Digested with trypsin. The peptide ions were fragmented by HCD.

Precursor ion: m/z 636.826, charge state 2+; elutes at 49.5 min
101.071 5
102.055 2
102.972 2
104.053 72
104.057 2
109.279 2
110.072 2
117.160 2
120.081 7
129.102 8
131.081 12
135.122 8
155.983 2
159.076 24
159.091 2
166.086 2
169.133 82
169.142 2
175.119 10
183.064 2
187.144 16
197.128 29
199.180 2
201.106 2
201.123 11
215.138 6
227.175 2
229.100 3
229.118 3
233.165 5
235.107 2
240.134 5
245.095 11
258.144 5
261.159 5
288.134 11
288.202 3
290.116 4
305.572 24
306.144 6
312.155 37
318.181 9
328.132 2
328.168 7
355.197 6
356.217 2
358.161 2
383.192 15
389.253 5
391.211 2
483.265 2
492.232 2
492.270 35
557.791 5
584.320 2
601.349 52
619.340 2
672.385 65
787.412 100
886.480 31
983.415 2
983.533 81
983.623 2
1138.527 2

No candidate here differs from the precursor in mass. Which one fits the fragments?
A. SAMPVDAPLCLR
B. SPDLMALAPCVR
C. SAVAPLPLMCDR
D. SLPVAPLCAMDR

A fits best. How many b and y ions match? 12 for A, 1 for B, 4 for C and 3 for D.

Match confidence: firm, 99%
Matched peaks:
- imm M, 104.053
- a2, 131.081
- b2, 159.076
- PV-28 internal, 169.133
- y1, 175.119
- PV internal, 197.128
- MP-28 internal, 201.106
- MP internal, 229.100
- y2, 288.202
- b3, 290.116
- PVD internal, 312.155
- MPV internal, 328.168
- PVDA internal, 383.192
- y3, 391.211
- y9-18^2, 483.265
- y9^2, 492.270
- y10^2, 557.791
- y5-17, 584.320
- y5, 601.349
- y6, 672.385
- y7, 787.412
- y8, 886.480
- y9, 983.533